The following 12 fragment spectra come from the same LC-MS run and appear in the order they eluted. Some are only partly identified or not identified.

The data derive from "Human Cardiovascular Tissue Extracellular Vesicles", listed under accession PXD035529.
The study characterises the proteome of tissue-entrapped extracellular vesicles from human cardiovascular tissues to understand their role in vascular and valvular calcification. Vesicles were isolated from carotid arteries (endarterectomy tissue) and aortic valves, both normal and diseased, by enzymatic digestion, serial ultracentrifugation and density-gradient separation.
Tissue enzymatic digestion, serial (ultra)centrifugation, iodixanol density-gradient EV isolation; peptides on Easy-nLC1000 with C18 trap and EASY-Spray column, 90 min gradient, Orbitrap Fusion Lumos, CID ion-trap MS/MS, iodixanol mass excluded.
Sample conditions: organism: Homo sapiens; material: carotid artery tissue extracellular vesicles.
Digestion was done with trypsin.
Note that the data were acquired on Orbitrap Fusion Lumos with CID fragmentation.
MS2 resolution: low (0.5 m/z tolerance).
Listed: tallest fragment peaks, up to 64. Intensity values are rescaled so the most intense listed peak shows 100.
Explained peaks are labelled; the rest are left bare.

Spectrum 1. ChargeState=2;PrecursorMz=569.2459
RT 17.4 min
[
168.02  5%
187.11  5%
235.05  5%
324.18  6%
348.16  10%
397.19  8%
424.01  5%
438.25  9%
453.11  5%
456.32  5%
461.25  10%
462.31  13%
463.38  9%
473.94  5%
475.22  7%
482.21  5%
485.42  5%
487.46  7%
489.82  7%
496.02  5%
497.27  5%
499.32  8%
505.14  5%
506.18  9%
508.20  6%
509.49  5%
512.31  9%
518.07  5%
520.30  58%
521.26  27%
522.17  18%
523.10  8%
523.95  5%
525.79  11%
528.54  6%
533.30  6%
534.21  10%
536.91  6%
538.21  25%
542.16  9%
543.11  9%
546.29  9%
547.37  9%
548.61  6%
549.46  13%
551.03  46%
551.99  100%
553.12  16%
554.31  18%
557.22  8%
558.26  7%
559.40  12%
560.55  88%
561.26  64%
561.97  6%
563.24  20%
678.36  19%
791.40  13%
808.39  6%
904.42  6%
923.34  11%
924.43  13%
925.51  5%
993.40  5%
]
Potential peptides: no reliable match

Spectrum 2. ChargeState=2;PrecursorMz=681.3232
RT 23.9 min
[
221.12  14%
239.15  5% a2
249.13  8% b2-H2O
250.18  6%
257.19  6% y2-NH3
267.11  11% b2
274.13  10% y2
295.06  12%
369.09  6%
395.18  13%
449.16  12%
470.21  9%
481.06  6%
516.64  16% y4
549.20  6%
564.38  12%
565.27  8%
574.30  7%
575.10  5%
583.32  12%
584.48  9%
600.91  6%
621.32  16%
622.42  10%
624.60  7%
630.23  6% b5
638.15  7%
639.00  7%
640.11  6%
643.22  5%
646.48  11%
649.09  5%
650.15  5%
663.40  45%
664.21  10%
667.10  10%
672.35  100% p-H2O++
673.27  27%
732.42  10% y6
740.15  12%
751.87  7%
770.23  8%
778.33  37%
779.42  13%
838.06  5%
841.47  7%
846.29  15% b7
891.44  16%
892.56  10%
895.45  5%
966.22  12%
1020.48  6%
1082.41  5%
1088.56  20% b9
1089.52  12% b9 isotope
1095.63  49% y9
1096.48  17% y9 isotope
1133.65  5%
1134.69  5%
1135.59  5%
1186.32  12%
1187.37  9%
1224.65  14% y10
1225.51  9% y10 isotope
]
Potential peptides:
#1 HESM[+31.9898]ISELEVR, probability 85%

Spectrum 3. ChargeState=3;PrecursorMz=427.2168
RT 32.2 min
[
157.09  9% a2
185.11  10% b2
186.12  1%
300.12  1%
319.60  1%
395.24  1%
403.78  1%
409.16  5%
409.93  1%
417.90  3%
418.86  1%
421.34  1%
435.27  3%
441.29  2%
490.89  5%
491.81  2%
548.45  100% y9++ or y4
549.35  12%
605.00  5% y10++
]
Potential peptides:
#1 ALDVM[+15.9949]VSTFH[+15.9949]K, probability 40%

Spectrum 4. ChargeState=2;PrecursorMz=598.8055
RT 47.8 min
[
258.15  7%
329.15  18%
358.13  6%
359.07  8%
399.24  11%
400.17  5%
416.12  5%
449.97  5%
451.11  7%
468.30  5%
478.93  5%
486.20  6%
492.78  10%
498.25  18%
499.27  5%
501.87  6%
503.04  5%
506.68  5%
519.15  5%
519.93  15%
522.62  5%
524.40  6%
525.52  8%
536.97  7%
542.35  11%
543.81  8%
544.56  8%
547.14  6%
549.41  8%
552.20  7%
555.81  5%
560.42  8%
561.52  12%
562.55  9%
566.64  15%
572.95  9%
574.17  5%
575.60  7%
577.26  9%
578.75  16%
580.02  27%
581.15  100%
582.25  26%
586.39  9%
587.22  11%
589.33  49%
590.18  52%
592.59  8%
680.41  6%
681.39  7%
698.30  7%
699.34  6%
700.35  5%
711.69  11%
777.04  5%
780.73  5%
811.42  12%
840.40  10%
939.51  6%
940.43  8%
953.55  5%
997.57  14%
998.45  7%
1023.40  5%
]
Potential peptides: no peptide assigned

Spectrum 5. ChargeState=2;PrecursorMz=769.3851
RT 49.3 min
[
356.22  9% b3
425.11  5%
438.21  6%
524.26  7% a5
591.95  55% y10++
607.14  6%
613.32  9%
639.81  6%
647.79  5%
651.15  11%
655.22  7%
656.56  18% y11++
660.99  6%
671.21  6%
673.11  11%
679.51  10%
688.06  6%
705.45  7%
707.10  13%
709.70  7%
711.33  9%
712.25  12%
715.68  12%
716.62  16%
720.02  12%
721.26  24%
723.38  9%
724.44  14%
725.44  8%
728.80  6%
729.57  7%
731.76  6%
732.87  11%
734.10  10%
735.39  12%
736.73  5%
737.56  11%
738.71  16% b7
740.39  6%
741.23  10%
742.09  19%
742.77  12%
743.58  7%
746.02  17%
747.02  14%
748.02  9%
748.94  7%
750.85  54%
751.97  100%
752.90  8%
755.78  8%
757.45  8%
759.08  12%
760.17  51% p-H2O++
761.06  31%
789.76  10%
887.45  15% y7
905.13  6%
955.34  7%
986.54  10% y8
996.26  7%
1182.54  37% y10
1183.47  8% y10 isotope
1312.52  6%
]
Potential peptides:
#1 LLEPVVSM[+15.9949]SDM[+31.9898]LR, probability 35%

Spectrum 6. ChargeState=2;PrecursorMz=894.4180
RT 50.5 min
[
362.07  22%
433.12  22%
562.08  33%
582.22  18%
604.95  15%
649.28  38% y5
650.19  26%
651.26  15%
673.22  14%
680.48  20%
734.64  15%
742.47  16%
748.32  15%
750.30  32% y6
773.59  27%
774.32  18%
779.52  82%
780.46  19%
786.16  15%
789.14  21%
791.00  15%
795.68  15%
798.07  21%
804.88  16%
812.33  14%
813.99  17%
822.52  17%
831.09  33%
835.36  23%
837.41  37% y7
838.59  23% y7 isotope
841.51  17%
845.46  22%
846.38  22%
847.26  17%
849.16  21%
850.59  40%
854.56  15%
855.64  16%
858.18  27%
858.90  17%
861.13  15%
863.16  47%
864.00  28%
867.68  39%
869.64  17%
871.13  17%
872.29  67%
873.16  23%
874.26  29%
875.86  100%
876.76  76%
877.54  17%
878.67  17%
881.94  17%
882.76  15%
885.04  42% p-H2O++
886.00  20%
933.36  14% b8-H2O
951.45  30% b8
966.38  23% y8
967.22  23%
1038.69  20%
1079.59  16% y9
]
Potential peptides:
#1 EIYSDTLESTPM[+31.9898]LEK, probability 35%

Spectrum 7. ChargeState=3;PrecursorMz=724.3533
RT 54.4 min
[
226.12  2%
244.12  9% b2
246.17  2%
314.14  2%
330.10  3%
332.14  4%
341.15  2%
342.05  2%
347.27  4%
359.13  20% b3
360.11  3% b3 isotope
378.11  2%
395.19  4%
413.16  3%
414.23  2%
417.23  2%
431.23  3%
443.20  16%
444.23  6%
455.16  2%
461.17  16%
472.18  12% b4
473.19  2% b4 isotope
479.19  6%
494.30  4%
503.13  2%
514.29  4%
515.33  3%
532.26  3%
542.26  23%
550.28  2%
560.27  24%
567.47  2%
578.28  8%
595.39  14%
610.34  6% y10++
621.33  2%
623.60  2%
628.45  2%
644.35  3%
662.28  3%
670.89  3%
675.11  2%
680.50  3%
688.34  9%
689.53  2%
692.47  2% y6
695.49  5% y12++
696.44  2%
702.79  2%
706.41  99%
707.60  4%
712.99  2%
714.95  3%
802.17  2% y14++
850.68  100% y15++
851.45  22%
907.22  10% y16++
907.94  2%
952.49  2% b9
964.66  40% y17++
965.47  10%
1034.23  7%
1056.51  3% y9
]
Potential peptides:
#1 NEDIPNVAVYPH[+15.9949]NGM[+15.9949]IDLK, probability 25%
#2 NEDIPNVAVYP[+15.9949]HNGM[+15.9949]IDLK, probability 10%

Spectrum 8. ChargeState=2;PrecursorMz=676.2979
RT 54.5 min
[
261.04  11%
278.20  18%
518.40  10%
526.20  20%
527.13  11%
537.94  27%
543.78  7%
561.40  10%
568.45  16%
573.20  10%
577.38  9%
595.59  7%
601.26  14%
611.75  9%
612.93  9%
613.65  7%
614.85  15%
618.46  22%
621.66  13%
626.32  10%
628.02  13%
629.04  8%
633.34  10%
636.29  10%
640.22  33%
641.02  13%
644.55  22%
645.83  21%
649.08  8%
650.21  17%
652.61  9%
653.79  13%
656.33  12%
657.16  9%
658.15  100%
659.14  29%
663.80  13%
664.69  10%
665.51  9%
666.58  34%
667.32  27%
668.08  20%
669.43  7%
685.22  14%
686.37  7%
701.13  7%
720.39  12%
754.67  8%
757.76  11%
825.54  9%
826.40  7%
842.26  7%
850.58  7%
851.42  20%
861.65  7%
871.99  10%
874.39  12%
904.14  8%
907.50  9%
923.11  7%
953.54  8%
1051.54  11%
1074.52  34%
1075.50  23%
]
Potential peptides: not identified

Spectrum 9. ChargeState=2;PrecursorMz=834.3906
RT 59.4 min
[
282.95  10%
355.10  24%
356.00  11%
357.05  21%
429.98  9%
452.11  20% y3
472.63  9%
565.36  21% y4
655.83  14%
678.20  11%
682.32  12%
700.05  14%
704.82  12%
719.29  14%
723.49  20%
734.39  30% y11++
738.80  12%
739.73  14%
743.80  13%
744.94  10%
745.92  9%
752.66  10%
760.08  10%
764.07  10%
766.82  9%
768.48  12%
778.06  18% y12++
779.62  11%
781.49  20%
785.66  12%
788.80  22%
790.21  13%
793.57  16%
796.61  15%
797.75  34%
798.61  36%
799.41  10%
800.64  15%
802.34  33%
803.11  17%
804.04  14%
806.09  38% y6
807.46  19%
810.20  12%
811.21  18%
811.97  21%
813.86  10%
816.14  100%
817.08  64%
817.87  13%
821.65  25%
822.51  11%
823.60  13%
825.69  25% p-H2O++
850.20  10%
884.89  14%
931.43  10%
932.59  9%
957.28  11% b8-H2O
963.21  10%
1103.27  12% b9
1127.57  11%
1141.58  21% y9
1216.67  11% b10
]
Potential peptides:
#1 LSYYDGM[+31.9898]IQLNYR, probability 40%

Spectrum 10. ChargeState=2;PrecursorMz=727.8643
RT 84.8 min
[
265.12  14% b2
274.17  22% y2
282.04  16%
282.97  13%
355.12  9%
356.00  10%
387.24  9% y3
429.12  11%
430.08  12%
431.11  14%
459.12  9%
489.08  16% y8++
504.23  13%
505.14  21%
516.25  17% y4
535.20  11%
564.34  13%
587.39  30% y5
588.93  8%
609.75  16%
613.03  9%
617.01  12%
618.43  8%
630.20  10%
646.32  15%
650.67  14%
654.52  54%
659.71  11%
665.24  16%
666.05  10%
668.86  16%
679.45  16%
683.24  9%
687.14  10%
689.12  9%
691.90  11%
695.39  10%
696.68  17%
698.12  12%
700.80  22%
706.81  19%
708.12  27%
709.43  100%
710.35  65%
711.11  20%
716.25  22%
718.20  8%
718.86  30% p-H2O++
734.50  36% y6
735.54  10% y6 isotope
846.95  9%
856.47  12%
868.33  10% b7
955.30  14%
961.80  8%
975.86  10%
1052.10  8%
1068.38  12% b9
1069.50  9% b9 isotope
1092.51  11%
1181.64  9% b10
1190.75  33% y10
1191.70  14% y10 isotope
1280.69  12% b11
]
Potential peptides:
#1 TM[+31.9898]VDELFAEIVR, probability 85%

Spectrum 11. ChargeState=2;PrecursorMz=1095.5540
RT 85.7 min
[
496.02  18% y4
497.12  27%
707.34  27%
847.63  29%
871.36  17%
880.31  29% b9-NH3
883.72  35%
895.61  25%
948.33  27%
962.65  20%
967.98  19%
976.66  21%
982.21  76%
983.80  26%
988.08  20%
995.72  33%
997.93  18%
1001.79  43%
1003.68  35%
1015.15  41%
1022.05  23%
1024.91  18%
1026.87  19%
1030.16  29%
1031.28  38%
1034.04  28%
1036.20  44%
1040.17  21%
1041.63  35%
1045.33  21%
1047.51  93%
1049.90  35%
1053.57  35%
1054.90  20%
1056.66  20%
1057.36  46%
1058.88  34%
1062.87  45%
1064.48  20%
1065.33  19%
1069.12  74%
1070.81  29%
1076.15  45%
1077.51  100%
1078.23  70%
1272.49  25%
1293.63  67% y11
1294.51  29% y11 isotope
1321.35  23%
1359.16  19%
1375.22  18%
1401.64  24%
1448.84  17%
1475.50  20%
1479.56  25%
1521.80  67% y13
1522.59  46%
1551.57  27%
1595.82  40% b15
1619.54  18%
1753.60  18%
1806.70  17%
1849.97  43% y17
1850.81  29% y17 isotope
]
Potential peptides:
#1 VIQGDGVDINTLQEIVEGM[+31.9898]K, probability 30%

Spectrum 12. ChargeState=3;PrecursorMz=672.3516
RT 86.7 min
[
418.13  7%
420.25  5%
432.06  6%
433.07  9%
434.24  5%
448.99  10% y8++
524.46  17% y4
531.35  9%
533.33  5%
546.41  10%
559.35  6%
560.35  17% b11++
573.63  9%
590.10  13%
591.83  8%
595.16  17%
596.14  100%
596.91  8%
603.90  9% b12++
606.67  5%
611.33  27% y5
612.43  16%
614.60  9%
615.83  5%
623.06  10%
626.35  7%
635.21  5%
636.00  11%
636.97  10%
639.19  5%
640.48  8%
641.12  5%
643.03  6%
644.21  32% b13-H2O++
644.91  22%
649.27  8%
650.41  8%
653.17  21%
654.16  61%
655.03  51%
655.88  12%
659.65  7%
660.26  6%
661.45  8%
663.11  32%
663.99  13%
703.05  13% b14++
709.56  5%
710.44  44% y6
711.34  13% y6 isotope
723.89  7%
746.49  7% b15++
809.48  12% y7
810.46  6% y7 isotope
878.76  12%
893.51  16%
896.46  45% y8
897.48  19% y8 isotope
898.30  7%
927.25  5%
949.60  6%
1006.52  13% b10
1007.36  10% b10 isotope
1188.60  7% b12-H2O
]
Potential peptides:
#1 VASSDLVNM[+31.9898]GISVVSYTLK, probability 80%